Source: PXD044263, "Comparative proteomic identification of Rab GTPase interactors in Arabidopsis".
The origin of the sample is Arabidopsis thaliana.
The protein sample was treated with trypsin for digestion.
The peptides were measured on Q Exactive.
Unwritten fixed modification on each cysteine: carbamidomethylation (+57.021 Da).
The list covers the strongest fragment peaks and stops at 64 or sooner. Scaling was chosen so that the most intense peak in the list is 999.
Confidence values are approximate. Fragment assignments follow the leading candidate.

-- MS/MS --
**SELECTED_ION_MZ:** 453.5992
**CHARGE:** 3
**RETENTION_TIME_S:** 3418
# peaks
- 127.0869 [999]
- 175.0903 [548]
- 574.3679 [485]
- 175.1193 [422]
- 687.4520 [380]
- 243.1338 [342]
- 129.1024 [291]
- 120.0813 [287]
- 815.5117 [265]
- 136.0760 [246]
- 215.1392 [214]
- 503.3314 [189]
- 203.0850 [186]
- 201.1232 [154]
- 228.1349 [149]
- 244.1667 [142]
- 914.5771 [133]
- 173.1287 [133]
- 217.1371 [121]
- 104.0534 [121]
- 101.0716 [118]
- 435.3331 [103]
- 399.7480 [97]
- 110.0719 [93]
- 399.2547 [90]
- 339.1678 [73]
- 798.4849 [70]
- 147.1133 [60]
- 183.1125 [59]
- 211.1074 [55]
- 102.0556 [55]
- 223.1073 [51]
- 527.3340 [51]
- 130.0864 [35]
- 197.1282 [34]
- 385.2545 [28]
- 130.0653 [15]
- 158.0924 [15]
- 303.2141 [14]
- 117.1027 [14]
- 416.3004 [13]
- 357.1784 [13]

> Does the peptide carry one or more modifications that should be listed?
No, there is none to report.

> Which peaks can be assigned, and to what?
175.1193 -> y(1)+ +R, 303.2141 -> y(2)+ +K, 416.3004 -> y(3)+ +I, 503.3314 -> y(4)+ +S, 574.3679 -> y(5)+ +A, 687.4520 -> y(6)+ +I, 815.5117 -> y(7)+ +Q, 914.5771 -> y(8)+ +V, 203.0850 -> b(2)+ +AM, 158.0924 -> y(1)-NH3+, 798.4849 -> y(7)-NH3+, 399.2547 -> y(7)-H2O++, 399.7480 -> y(7)-NH3++, 175.0903 -> a(2)+, 173.1287 -> SI-CO internal, 183.1125 -> SI-H2O internal, 201.1232 -> SI internal, 215.1392 -> LE-CO internal, 228.1349 -> VQ internal, 243.1338 -> LE internal, 339.1678 -> EVQ-H2O internal, 357.1784 -> EVQ internal, 101.0716 -> immonium Q, 102.0556 -> immonium E, 104.0534 -> immonium M

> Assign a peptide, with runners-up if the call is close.
AMLEVQIASIKR
Estimated probability: 99%

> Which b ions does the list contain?
b2.

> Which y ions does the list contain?
y1, y2, y3, y4, y5, y6, y7 and y8.

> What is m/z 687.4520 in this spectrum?
The signal at m/z 687.4520 is annotated y(6)+: the last 6 residues (IASIKR), charge 1+.